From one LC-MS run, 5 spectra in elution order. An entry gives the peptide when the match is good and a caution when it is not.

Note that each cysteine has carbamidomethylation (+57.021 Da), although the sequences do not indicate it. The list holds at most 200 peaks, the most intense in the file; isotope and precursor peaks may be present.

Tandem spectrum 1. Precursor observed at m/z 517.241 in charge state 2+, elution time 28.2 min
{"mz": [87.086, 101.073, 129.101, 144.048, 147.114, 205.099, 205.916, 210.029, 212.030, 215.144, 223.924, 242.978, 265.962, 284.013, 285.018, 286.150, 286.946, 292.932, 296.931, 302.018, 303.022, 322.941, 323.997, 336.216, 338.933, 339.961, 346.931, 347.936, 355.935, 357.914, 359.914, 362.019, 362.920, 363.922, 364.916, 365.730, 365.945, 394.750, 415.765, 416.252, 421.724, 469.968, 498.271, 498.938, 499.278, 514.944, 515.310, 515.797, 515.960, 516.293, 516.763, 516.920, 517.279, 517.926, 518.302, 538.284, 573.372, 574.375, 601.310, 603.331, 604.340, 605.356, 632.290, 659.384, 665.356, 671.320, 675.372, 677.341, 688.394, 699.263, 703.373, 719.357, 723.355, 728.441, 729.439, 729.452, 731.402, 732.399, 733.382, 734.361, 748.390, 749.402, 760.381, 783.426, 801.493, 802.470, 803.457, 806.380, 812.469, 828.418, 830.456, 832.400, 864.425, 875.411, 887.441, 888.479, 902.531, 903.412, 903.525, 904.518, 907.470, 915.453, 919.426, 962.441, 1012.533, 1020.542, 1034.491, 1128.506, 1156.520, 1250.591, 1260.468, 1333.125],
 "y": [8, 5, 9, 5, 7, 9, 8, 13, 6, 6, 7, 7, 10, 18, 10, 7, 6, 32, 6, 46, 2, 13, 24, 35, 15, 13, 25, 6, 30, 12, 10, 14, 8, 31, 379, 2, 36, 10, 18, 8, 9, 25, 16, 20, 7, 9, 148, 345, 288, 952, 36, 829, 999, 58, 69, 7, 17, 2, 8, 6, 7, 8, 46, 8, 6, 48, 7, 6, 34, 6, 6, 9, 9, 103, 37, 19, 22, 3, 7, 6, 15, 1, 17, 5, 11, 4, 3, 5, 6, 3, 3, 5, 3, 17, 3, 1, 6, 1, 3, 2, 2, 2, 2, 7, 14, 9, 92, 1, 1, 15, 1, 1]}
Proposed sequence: ASDKMYYR (prob. 0.90)
Order not shown by the fragments: M5-R8
Interpreted peaks: y4 (632.290) | y5 (760.381) | y6 (875.411) | y7 (962.441)

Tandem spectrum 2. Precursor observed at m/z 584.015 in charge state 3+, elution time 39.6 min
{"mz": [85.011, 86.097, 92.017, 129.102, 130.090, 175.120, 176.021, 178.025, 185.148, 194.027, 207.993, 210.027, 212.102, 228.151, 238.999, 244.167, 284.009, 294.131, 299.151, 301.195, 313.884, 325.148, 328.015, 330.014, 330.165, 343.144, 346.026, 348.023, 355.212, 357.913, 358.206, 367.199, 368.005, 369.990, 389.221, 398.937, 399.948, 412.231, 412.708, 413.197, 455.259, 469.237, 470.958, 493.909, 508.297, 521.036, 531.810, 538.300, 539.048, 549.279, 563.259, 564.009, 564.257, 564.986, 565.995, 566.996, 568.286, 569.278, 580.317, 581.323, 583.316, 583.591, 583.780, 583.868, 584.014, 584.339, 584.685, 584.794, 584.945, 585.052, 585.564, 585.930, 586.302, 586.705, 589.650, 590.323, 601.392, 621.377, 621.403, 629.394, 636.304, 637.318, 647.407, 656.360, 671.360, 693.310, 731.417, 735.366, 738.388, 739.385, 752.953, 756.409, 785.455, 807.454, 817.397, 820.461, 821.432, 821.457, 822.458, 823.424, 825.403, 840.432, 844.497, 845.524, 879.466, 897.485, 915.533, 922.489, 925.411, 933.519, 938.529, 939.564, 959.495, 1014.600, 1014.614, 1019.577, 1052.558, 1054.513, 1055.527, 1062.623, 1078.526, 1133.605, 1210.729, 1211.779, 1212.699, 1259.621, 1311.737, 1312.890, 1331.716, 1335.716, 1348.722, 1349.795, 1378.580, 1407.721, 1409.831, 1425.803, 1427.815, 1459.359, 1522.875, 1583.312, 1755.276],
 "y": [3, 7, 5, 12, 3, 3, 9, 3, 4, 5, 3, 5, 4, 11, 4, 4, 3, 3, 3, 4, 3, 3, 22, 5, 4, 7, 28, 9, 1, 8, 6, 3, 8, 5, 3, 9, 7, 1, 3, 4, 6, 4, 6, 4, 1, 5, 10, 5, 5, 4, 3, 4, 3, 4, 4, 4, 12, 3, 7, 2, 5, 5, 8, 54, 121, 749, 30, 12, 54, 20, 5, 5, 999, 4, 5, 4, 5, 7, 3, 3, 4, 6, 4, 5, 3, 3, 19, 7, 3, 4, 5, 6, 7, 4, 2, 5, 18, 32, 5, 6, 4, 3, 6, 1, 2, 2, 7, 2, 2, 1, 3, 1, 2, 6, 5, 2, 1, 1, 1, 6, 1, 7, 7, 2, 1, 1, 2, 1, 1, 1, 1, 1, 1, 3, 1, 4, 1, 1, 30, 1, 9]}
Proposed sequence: VKPNTPVVAIGADGKKR (prob. 0.60)
Interpreted peaks: imm(L/I) (86.097) | y1 (175.120) | y15³⁺ (508.297) | p³⁺ (584.014) | y7 (731.417) | y8 (844.497) | y9 (915.533) | y10 (1014.600) | y12 (1210.729) | y14 (1425.803) | y15 (1522.875)

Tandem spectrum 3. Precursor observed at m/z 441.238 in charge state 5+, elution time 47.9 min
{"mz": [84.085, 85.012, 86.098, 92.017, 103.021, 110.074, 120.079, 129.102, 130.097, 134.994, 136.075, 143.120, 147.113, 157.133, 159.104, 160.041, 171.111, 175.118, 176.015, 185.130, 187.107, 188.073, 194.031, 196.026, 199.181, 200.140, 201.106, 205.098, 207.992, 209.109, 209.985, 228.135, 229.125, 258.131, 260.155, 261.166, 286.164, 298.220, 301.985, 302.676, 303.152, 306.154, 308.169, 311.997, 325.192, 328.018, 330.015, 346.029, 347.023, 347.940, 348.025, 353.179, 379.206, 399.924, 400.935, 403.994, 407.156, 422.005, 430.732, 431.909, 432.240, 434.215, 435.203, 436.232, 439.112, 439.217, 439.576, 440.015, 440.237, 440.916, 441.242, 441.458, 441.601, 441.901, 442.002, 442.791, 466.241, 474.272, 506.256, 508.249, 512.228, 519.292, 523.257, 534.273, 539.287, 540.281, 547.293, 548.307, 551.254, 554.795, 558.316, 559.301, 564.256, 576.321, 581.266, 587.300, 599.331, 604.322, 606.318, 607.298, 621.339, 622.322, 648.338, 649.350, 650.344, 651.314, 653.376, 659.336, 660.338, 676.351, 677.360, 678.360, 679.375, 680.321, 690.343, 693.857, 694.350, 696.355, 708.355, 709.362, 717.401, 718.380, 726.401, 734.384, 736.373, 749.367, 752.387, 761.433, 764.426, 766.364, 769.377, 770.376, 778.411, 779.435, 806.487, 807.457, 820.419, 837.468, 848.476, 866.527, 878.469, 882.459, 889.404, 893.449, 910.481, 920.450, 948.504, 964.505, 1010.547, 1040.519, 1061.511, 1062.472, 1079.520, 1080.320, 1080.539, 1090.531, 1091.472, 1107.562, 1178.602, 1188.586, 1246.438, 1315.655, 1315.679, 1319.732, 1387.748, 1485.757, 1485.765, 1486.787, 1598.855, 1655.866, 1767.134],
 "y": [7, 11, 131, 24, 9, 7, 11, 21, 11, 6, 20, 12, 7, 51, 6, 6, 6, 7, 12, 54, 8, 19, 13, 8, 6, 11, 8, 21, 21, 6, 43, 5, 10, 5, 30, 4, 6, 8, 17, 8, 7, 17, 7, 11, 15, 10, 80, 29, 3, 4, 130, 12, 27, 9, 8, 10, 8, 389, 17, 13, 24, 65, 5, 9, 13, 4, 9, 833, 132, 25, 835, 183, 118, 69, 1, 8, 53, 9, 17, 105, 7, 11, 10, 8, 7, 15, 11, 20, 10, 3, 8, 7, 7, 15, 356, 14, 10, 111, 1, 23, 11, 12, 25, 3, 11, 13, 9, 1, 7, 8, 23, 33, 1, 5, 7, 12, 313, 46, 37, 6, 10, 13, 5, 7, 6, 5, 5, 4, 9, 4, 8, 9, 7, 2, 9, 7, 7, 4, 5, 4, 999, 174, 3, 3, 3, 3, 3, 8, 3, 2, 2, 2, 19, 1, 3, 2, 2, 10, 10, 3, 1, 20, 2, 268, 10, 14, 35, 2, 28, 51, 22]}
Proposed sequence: YRNIGIVAHVDAGKTTTTER (prob. 0.90)
Order not shown by the fragments: Y1-N3, A12-K14, T17-E19
Interpreted peaks: imm(L/I) (86.098) | imm(H) (110.074) | imm(Y) (136.075) | y1 (175.118) | b3 (434.215) | y12³⁺ (439.217) | y4 (506.256) | b4 (547.293) | a5 (576.321) | b5-NH3 (587.300) | b5 (604.322) | y5 (607.298) | y6-H2O (690.343) | y13²⁺ (693.857) | y6 (708.355) | y6 isotope (709.362) | b6 (717.401) | y14-H2O²⁺ (734.384) | y9 (964.505) | y10-H2O (1061.511) | y10 (1079.520) | y11 (1178.602) | y12 (1315.655) | y14 (1485.765) | y15 (1598.855) | y16 (1655.866)

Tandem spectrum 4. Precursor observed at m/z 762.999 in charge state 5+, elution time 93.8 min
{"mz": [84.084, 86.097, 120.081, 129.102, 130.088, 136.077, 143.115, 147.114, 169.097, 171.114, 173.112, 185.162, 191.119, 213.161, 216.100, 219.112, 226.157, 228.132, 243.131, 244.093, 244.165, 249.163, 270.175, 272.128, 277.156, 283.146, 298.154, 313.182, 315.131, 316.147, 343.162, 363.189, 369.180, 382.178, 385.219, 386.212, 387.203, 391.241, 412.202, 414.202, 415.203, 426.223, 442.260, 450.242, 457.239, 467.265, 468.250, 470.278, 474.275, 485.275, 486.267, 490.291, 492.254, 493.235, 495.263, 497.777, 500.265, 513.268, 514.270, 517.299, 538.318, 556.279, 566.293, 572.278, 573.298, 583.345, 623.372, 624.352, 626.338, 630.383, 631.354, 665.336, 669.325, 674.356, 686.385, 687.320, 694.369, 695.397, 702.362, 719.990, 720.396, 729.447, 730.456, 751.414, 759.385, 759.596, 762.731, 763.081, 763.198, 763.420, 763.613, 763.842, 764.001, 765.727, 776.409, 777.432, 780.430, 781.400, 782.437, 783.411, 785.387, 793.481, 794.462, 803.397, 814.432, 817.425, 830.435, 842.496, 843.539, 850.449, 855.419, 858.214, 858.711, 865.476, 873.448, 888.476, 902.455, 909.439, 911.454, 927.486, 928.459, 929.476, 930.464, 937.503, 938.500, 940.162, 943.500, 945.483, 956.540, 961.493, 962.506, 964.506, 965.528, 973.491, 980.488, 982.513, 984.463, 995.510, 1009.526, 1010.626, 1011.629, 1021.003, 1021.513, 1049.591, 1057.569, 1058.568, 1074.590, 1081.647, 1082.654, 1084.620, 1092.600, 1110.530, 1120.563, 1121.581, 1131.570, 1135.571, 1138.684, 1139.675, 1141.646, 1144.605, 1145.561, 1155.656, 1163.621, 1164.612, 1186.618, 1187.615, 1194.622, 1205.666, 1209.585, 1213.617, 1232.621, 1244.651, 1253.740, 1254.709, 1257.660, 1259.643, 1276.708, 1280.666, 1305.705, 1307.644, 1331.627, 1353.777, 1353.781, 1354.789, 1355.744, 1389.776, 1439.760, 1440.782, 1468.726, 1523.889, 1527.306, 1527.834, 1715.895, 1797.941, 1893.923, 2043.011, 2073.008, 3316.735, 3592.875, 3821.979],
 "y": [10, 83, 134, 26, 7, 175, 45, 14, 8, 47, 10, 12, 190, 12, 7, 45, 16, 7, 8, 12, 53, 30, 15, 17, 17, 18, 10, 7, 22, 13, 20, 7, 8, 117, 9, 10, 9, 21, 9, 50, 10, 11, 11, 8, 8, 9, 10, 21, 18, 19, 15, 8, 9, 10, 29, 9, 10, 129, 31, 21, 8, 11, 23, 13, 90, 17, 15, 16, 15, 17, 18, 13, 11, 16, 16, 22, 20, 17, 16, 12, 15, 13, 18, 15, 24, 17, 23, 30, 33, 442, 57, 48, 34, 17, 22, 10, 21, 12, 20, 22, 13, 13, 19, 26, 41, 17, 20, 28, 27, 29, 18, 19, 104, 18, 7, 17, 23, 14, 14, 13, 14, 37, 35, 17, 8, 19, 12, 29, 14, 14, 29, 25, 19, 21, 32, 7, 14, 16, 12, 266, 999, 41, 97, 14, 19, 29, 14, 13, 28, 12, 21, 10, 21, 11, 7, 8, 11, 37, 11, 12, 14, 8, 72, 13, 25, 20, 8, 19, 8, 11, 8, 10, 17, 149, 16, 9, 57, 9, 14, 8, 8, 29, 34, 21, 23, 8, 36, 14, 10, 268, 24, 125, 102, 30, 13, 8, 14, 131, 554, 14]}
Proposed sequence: AFYLAQSGRPGPVVVDIPKDMTNPAEKFEYVFPK (prob. 0.90)
Order not shown by the fragments: A1-F2, G8-G11, P12-I17, P18-M21, N23-P24, F28-V31
Interpreted peaks: imm(L/I) (86.097) | imm(F) (120.081) | y1-H2O (129.102) | y1-NH3 (130.088) | imm(Y) (136.077) | y1 (147.114) | a2 (191.119) | b2 (219.112) | y2-H2O (226.157) | y2 (244.165) | b3 (382.178) | y3 (391.241) | a4 (467.265) | b4 (495.263) | b5 (566.293) | internal-PKDMTN (687.320) | b6 (694.369) | p-H2O⁵⁺ (759.385) | p-NH3⁵⁺ (759.596) | y13-H2O²⁺ (776.409) | b7 (781.400) | y23³⁺ (888.476) | y7-H2O (911.454) | y7 (929.476) | b27³⁺ (961.493) | y17²⁺ (1021.003) | y17²⁺ isotope (1021.513) | y8 (1057.569) | b21²⁺ (1121.581) | b11-NH3 (1131.570) | b22-NH3²⁺ (1163.621) | y9 (1186.618) | y9 isotope (1187.615) | y10 (1257.660) | y12 (1468.726) | y30 (3316.735) | y32 (3592.875)
Likely co-fragmented peptide: AVVDGAPALVLEAVAK [z=2] - b2 (171.114) | b6 (513.268) | y5 (517.299) | y6 (630.383) | y10 (1010.626) | y12 (1138.684)

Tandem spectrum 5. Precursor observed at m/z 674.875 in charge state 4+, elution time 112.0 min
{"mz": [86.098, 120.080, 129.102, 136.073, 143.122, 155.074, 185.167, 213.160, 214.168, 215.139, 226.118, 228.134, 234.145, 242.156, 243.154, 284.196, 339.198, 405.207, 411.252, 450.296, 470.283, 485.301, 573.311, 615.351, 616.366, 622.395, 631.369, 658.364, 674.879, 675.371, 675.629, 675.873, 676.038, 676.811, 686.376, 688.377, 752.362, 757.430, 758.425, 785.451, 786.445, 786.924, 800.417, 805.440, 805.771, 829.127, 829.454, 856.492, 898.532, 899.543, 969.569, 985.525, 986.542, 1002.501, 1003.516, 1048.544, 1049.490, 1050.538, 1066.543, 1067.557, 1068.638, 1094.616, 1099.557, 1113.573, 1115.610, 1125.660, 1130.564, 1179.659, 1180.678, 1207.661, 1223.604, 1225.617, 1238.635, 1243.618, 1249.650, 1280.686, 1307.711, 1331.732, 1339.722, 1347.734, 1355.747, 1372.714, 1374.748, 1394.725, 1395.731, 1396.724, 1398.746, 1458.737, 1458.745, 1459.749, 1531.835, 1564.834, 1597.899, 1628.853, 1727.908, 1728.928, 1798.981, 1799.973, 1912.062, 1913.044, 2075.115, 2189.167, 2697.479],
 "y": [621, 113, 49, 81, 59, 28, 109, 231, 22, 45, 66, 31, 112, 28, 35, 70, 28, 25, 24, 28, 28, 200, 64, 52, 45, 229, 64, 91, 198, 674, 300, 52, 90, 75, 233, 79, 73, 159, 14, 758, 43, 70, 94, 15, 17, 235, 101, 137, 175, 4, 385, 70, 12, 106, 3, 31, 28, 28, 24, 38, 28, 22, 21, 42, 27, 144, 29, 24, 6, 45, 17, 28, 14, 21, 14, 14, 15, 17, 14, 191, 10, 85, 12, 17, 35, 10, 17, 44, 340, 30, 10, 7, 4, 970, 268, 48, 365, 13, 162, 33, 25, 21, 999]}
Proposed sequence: IVAPQLYIAVGISGAIQHLAGM[Oxidation]KDSK (prob. 0.99)
Order not shown by the fragments: I1-V2, P4-L6, S13-I16, H18-L19, A20-D24, S25-K26
Interpreted peaks: imm(L/I) (86.098) | y1-H2O (129.102) | imm(Y) (136.073) | a2 (185.167) | b2 (213.160) | internal-PQ (226.118) | internal-AVG (228.134) | y2 (234.145) | b3 (284.196) | internal-PQLYI (615.351) | b6 (622.395) | p⁴⁺ (674.879) | y7 (752.362) | b7 (785.451) | b8 (898.532) | b8 isotope (899.543) | b9 (969.569) | y9 (1002.501) | b10 (1068.638) | b11 (1125.660) | y10 (1130.564) | y11-H2O (1225.617) | y13-CH4SO (1307.711) | y14 (1458.737) | y14 isotope (1459.749) | y16-CH4SO (1564.834) | y16 (1628.853) | y17 (1727.908) | y18 (1798.981) | y18 isotope (1799.973) | y19 (1912.062) | y20 (2075.115)

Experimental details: Organism(s): Pseudomonas fluorescens. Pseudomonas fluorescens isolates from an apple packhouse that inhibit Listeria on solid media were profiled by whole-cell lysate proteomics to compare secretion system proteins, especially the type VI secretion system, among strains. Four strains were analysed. Experimental condition: material: cells; medium: BHI broth; time: 24 h growth; extract: whole-cell lysate, tryptic digest. The peptides come from proteins digested with trypsin. Instrument: TripleTOF 6600.